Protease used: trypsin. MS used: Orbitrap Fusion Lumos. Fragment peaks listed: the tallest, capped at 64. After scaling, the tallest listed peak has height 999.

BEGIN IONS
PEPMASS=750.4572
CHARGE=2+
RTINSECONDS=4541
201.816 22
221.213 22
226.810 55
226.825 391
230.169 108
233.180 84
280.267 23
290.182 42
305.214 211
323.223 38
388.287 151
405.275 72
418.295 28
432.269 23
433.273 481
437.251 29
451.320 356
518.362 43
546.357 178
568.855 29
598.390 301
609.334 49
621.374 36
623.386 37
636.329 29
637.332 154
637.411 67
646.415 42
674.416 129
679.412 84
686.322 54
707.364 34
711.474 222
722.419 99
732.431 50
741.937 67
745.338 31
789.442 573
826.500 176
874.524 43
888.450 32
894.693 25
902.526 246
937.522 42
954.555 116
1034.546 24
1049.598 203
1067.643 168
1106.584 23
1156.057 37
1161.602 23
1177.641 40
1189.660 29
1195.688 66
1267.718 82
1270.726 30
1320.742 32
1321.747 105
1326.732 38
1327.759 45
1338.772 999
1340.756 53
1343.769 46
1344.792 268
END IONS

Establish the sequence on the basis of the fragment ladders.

Since the precursor at m/z 750.4572 has charge 2+, its neutral mass is 1498.900 Da.

Here is the y series, read from the C-terminus and starting from water plus a proton (19.018):
y1 451.320: +432.302 = K(+304.21)
y2 598.390: +147.070 = F
y3 711.474: +113.084 = L/I
y4 826.500: +115.026 = D
y5 954.555: +128.055 = Q
y6 1067.643: +113.088 = L/I
Subtract the last y ion from the whole peptide (MH+): 432.26 = Q with the terminal +304.21

b ladder as read from the N-terminus, with a proton (1.007) as the base:
b1 433.273: +432.266 = Q with the terminal +304.21
b2 546.357: +113.084 = L/I
b3 674.416: +128.059 = Q
b4 789.442: +115.026 = D
b5 902.526: +113.084 = L/I
b6 1049.598: +147.072 = F
The last b ion falls 432.30 short of MH+ minus water, which corresponds to K(+304.21)

matched_peptide = (tmtpro)-QLQDIFK(tmtpro); calculated_mass = 1498.900 Da. The steps do not tell L from I, so the letters chosen there are not shown by the ladders.

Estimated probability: 99%
Ion assignments:
  451.32 y1
  598.39 y2
  711.47 y3
  826.50 y4
  954.56 y5
  1067.64 y6
  433.27 b1
  546.36 b2
  674.42 b3
  789.44 b4
  902.53 b5
  1049.60 b6
  405.28 a1
  518.36 a2
  646.42 a3
  305.21 tag ion